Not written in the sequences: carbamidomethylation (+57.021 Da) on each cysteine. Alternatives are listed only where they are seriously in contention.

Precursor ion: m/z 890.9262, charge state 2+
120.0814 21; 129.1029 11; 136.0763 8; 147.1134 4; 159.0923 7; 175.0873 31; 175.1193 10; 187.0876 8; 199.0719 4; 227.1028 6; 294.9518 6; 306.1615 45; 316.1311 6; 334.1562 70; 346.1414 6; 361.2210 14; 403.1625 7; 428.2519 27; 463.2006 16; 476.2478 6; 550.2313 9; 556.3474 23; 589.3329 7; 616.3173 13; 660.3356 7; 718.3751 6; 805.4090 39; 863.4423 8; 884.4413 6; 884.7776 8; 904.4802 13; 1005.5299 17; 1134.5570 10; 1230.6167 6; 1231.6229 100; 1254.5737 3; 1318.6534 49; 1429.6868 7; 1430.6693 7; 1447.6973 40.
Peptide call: FWESPETVSQ[Deamidated]LDSVR (0.99)
Calculated monoisotopic mass: 1779.8315 Da; Error: +3.5 ppm; Intensity explained: 75%; Backbone bonds with an ion: 11 of 14; From protein: SWI/SNF complex subunit SMARCC1 (SMARCC1, Q92922); Species: Homo sapiens; Observed mass: 1779.838 Da
Peak identities: 120.0814 -> Imm-F, 159.0923 -> Imm-W, 175.1193 -> y1, 227.1028 -> internal PE, 306.1615 -> a2, 316.1311 -> internal WE, 334.1562 -> b2, 361.2210 -> y3, 403.1625 -> internal WES, 463.2006 -> b3, 476.2478 -> y4, 550.2313 -> b4, 589.3329 -> y5, 616.3173 -> y11(2+), 718.3751 -> y6, 805.4090 -> y7, 904.4802 -> y8, 1005.5299 -> y9, 1231.6229 -> y11, 1318.6534 -> y12, 1429.6868 -> y13-18, 1430.6693 -> y13-17, 1447.6973 -> y13

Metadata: This sample is of Homo sapiens origin. Digestion protease: trypsin. Fragmentation = HCD.